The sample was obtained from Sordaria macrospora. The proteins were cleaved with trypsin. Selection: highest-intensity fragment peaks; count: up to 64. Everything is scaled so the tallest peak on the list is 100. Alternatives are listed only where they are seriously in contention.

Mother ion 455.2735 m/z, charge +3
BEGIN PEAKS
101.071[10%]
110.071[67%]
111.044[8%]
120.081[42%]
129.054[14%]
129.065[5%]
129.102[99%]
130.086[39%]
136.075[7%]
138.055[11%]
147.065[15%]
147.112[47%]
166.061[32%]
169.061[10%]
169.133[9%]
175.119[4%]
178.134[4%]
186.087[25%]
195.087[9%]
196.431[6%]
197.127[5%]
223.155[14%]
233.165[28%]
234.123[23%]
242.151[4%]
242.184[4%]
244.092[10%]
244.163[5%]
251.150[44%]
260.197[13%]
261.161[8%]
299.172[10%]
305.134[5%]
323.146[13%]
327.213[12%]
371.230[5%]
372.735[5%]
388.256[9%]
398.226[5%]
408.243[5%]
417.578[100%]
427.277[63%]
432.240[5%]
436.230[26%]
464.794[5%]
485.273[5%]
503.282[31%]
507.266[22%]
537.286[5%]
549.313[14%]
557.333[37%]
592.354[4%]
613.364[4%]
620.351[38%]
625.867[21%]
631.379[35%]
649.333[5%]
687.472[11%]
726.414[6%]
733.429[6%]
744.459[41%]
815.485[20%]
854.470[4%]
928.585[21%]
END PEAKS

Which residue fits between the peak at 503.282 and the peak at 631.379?
They sit 128.097 apart, and that matches lysine (K) (residue mass 128.095).

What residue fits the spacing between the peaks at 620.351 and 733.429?
Difference 113.078, in line with leucine or isoleucine (L/I) (residue mass 113.084).

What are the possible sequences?
IHGQLALKDQLK (99%)

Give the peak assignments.
147.112: y1, 260.197: y2, 388.256: y3, 503.282: y4, 631.379: y5, 744.459: y6, 372.735: y6 2+, 928.585: y8, 464.794: y8 2+, 557.333: y10 2+, 625.867: y11 2+, 417.578: y11 3+, 251.150: b2, 436.230: b4, 549.313: b5, 620.351: b6, 733.429: b7, 129.102: y1-H2O, 130.086: y1-NH3, 371.230: y3-NH3, 485.273: y4-H2O, 613.364: y5-H2O, 223.155: a2, 592.354: a6, 186.087: internal GQ, 195.087: internal HG, 242.151: internal QL, 244.092: internal DQ, 299.172: internal GQL, 323.146: internal HGQ, 101.071: imm(Q), 110.071: imm(H)